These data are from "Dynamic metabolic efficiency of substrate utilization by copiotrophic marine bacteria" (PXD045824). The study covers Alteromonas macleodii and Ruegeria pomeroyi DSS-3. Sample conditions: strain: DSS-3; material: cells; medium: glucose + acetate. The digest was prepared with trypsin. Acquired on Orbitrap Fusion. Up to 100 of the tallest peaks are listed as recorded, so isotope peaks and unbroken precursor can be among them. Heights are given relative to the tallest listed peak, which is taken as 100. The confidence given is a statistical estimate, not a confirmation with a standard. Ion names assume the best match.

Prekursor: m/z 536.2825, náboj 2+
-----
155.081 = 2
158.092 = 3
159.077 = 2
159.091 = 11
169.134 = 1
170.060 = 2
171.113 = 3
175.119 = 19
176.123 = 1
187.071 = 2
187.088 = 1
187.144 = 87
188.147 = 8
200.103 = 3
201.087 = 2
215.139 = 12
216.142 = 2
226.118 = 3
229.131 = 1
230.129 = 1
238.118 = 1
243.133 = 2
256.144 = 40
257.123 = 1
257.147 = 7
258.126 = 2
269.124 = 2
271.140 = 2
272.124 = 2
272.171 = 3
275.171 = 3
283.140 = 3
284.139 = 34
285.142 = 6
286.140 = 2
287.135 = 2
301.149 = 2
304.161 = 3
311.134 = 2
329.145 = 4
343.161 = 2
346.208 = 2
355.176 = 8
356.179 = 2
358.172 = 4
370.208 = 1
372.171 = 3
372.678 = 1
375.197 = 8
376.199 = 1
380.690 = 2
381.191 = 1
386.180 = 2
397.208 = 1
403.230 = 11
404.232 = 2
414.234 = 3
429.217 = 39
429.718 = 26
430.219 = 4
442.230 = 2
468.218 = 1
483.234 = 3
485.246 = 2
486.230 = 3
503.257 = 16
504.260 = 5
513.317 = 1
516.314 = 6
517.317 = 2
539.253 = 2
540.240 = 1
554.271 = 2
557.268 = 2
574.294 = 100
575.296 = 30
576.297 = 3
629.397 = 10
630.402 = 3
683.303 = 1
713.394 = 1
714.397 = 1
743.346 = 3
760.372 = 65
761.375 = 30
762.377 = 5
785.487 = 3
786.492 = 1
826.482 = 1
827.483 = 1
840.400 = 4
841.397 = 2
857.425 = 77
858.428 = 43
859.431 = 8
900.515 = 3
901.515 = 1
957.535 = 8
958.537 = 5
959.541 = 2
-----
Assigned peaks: [(175.119, "y1 +R"), (304.161, "y2 +E"), (375.197, "y3 +A"), (503.257, "y4 +Q"), (574.294, "y5 +A"), (760.372, "y6 +W"), (380.690, "y6²⁺"), (857.425, "y7 +P"), (429.217, "y7²⁺"), (215.139, "b2 +TI"), (158.092, "y1-NH3"), (287.135, "y2-NH3"), (358.172, "y3-NH3"), (485.246, "y4-H2O"), (486.230, "y4-NH3"), (557.268, "y5-NH3"), (743.346, "y6-NH3"), (840.400, "y7-NH3"), (187.144, "a2"), (200.103, "int AQ"), (201.087, "int AE"), (230.129, "int WA-CO"), (256.144, "int PW-CO"), (258.126, "int WA"), (271.140, "int AQA"), (284.139, "int PW"), (311.134, "int QAE-H2O"), (329.145, "int QAE"), (355.176, "int PWA"), (386.180, "int WAQ"), (483.234, "int PWAQ"), (554.271, "int PWAQA"), (159.091, "imm(W)"), (176.123, "y1+i"), (188.147, "a2+i"), (216.142, "b2+i"), (257.147, "int PW-CO+i"), (285.142, "int PW+i"), (356.179, "int PWA+i"), (376.199, "y3+i"), (381.191, "y6²⁺+i"), (429.718, "y7²⁺+i"), (430.219, "y7²⁺+2i"), (504.260, "y4+i"), (575.296, "y5+i"), (576.297, "y5+2i"), (761.375, "y6+i"), (762.377, "y6+2i"), (841.397, "y7-NH3+i"), (858.428, "y7+i"), (859.431, "y7+2i")]
Candidate sequences:
* TIPWAQAER (very high, 99%)
Modified residues: none | Molecular formula: C48H74N14O14 | Calculated monoisotopic mass: 1070.5509 Da | Precursor error: -0.4 ppm | Bonds covered: 7 of 8 | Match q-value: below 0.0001 | Protein: Oligoendopeptidase F (pepF, Q5LTK1) | Protein positions: 323-331 | Observed mass: 1070.550 Da